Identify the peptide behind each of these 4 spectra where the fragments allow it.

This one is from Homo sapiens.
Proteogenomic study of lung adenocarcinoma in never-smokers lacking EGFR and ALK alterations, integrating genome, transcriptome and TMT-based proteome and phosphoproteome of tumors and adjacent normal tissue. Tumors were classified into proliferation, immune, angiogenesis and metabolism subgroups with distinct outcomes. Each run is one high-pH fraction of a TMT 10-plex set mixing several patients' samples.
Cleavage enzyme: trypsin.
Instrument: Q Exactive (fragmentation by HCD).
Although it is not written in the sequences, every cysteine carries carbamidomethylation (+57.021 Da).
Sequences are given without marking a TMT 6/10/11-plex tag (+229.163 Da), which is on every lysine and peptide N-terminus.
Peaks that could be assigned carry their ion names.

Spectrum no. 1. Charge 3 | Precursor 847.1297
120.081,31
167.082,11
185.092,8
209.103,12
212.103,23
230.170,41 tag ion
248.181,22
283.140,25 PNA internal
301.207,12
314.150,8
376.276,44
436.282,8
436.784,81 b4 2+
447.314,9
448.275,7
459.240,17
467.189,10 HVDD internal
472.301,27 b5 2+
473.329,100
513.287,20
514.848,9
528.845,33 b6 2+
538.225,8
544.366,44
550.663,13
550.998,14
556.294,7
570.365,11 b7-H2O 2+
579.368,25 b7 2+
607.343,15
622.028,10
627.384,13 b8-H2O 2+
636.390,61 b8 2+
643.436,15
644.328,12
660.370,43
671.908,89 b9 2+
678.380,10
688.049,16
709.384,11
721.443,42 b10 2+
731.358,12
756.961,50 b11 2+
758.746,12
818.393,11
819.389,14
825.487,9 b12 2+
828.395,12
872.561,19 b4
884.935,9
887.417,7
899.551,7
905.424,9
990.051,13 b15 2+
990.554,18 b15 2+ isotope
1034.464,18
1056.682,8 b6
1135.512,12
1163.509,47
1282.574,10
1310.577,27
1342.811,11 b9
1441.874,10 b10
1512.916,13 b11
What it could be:
  KVADALTNAVAHVDDM[+15.9949]PNAL - favoured
  KVADALTNAVAHVDDMP[+15.9949]NAL - outside chance
These differ only in where the modification sits.
Organism: Homo sapiens | Precursor neutral mass: 2538.367 Da

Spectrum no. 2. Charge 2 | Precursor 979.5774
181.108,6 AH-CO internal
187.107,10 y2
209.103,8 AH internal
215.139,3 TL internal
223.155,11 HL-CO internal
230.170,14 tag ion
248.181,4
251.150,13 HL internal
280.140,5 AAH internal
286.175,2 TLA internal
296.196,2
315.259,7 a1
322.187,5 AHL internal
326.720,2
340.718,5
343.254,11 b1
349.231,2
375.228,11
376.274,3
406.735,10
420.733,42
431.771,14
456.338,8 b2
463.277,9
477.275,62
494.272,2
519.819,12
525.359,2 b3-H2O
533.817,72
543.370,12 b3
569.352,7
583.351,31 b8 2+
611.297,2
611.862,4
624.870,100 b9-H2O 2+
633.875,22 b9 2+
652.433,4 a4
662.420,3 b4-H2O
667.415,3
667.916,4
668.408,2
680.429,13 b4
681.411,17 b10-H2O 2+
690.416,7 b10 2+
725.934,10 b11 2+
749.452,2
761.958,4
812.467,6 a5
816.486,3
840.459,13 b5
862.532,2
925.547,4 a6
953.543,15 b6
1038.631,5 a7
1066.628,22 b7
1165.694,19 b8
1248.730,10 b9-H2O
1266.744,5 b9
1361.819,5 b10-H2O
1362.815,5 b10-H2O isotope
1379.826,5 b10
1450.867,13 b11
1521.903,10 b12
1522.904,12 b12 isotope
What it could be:
  LLSHCLLVTLAAHLPA - secure
Organism: Homo sapiens | Precursor neutral mass: 1957.140 Da

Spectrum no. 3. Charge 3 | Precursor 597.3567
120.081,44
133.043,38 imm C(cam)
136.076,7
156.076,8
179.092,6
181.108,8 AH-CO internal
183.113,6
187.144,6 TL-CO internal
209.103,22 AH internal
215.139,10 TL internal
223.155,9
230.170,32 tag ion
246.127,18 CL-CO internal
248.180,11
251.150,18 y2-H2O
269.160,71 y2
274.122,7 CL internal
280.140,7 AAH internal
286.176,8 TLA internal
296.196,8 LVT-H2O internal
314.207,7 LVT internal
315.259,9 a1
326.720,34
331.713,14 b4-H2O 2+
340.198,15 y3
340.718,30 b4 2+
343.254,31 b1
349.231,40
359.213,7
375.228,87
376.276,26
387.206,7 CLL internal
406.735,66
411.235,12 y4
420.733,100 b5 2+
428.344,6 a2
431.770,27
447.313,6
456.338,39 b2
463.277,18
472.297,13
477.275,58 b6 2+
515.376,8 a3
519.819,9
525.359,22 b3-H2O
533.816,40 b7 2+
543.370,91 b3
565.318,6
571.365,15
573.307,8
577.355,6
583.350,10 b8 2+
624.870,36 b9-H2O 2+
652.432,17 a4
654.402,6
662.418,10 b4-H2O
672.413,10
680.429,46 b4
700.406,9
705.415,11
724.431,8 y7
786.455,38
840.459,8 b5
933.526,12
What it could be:
  LLSHCLLVTLAAHL - secure
Organism: Homo sapiens | Precursor neutral mass: 1789.048 Da

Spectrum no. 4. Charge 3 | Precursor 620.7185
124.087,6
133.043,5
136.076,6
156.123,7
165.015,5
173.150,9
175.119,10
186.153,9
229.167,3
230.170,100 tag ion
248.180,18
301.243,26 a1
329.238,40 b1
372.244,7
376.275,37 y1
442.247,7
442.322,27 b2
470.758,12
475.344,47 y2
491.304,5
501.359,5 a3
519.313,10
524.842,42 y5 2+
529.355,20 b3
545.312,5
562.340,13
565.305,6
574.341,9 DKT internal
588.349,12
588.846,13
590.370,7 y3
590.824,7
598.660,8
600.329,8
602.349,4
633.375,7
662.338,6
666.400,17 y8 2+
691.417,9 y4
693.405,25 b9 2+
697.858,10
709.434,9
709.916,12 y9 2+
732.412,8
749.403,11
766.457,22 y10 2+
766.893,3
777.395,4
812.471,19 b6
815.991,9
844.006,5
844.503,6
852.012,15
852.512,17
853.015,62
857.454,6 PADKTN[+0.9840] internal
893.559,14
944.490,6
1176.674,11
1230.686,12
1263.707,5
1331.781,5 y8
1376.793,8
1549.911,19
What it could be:
  VLSPADKTN[+0.9840]VK - secure
Organism: Homo sapiens | Precursor neutral mass: 1859.134 Da